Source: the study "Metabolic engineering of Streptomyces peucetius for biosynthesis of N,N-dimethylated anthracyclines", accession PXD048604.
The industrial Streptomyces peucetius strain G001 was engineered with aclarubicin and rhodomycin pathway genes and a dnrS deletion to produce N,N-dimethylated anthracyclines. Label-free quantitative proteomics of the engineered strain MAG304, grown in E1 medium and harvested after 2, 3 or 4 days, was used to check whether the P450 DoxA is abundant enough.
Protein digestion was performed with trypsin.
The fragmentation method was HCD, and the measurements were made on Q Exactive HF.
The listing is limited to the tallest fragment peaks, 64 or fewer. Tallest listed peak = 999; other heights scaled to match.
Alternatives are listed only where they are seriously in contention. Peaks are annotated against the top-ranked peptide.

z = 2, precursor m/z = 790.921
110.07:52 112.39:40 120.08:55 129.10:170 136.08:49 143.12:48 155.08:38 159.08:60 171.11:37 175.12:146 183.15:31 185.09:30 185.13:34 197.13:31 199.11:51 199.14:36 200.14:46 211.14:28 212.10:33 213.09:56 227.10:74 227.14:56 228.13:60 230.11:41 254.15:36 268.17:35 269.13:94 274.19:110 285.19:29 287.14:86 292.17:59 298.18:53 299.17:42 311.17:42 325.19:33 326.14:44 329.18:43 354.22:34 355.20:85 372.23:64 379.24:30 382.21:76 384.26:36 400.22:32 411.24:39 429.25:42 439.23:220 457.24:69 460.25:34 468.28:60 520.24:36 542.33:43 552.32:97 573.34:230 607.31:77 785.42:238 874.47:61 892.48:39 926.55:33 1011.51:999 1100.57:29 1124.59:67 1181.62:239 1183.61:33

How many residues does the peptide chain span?
16 residues.

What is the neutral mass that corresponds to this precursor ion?
By the relation M = (m/z − 1.00728) × 2, M is 1579.827 Da.

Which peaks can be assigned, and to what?
143.12 (internal-GL-CO) | 159.08 (b(2)) | 171.11 (internal-GL) | 175.12 (y(1)) | 183.15 (internal-LP-CO) | 185.09 (internal-PD-CO) | 199.11 (internal-PE-CO) | 211.14 (internal-LP) | 212.10 (b(3)-H2O) | 213.09 (internal-PD) | 227.10 (internal-PE) | 228.13 (internal-GLG) | 230.11 (b(3)) | 268.17 (internal-GLP) | 269.13 (b(4)-H2O) | 274.19 (y(2)) | 287.14 (b(4)) | 299.17 (internal-AGLG) | 372.23 (a(5)) | 382.21 (b(5)-H2O) | 400.22 (b(5)) | 439.23 (b(6)-H2O) | 457.24 (b(6)) | 460.25 (y(4)) | 552.32 (b(7)-H2O) | 573.34 (y(5)) | 785.42 (y(7)) | 1011.51 (y(9)) | 1124.59 (y(10)) | 1181.62 (y(11))

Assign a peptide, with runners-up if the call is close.
SAAGLGLPEPDLGEVR
Chance of being right: 0.99
Other possibilities: none found

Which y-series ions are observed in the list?
y1, y2, y4, y5, y7, y9, y10 and y11.

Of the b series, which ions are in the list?
b2, b3, b4, b5 and b6.